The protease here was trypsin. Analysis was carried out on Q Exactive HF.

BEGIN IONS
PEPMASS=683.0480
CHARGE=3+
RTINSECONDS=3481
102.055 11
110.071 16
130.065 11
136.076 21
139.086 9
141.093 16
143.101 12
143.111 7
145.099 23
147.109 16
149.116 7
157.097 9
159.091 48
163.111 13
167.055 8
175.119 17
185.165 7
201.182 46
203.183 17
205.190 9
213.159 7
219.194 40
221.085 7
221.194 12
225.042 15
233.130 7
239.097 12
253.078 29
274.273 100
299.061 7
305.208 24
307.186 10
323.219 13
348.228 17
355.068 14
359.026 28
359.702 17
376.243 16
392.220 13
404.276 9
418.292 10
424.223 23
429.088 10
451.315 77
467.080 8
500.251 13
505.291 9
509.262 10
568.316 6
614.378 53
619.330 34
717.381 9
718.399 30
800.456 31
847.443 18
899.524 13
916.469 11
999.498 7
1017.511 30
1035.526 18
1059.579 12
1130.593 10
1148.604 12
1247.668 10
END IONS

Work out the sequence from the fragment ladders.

The precursor appears at m/z 683.0480 with charge 3+; its neutral mass is 2046.122 Da.

y series, C-terminal end first, starting from the mass of water plus a proton (19.018):
y1 451.315: +432.297 = K(+304.21)
y2 614.378: +163.063 = Y
y3 800.456: +186.078 = W
y4 899.524: +99.068 = V
Subtract the last y ion from the whole peptide (MH+): 1147.61 = a gap that this step does not resolve

b series, read from the N-terminus, beginning at a proton (1.007):
b1 376.243: +375.236 = A with the terminal +304.21
b2 505.291: +129.048 = E
b3 619.330: +114.039 = N
b4 718.399: +99.069 = V
b5 847.443: +129.044 = E
b7 1035.526: +188.083 = a gap that fits S + T (order open)
b8 1148.604: +113.078 = L/I
b9 1247.668: +99.064 = V
MH+ - H2O - last b ion: 781.45 = a gap that this step does not resolve

Reading, N- to C-terminus: [+304.2054]-AENVE{188.083}LVWYK[+304.2054] (unresolved stretches are given as masses). Each L may be isoleucine.

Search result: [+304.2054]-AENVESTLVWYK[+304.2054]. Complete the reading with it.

188.083 = ST (calculated 188.080)
Peptide mass: 2046.125 Da (calculated).

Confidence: 0.99
Peak identities: 102.055 is immonium E, 136.076 is immonium Y, 159.091 is immonium W, 305.208 is cleaved tag, 376.243 is b1, 392.220 is y3-NH3++, 451.315 is y1, 505.291 is b2, 614.378 is y2, 619.330 is b3, 718.399 is b4, 800.456 is y3, 847.443 is b5, 899.524 is y4, 916.469 is b6-H2O, 1017.511 is b7-H2O, 1035.526 is b7, 1130.593 is b8-H2O, 1148.604 is b8, 1247.668 is b9